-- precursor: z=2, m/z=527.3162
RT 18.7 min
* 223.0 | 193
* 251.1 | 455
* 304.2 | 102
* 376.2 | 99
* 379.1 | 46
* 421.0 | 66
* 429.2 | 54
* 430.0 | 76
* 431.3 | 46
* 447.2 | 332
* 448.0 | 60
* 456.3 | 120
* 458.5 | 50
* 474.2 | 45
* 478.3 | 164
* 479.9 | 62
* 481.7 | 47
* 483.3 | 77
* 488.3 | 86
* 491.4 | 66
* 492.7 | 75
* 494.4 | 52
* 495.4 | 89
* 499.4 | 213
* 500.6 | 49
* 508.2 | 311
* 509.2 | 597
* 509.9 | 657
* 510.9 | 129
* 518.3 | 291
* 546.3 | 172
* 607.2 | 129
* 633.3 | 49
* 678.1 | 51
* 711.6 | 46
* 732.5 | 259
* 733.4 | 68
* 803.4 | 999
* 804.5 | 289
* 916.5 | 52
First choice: HLAGEVAK[+229.1629] - 99%
Chemical formula: C44[13C]4H81N12[15N]O13; Theoretical neutral mass: 1052.6181 Da; Explained intensity: 58%; Cleavages seen: 7 of 7; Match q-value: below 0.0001; Species: Homo sapiens; Measured neutral mass: 1052.618 Da; Residues the ladder does not order: none
Identified fragments:
* 223.0 | 193 = a2
* 251.1 | 455 = b2
* 304.2 | 102 = b3-H2O
* 376.2 | 99 = y1
* 379.1 | 46 = b4
* 421.0 | 66 = unknown
* 429.2 | 54 = y2-H2O
* 430.0 | 76 = unknown
* 431.3 | 46 = unknown
* 447.2 | 332 = y2
* 448.0 | 60 = y2+i
* 456.3 | 120 = unknown
* 458.5 | 50 = unknown
* 474.2 | 45 = unknown
* 478.3 | 164 = unknown
* 479.9 | 62 = unknown
* 481.7 | 47 = unknown
* 483.3 | 77 = unknown
* 488.3 | 86 = unknown
* 491.4 | 66 = unknown
* 492.7 | 75 = unknown
* 494.4 | 52 = unknown
* 495.4 | 89 = unknown
* 499.4 | 213 = unknown
* 500.6 | 49 = unknown
* 508.2 | 311 = b5
* 509.2 | 597 = unknown
* 509.9 | 657 = unknown
* 510.9 | 129 = unknown
* 518.3 | 291 = parent-H2O^2
* 546.3 | 172 = y3
* 607.2 | 129 = b6
* 633.3 | 49 = unknown
* 678.1 | 51 = b7
* 711.6 | 46 = unknown
* 732.5 | 259 = y5
* 733.4 | 68 = y5+i
* 803.4 | 999 = y6
* 804.5 | 289 = y6+i
* 916.5 | 52 = y7

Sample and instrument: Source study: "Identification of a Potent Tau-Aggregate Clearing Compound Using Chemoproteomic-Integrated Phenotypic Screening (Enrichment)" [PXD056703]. Organism(s): Homo sapiens. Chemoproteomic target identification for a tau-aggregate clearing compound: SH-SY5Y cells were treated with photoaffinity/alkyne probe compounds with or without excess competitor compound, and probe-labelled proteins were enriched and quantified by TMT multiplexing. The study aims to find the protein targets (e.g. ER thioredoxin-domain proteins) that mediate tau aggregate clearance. Proteolysis: trypsin. Instrument used: Orbitrap Fusion Lumos. Fragmentation used: CID. Expect fragment mass errors of up to 0.5 m/z.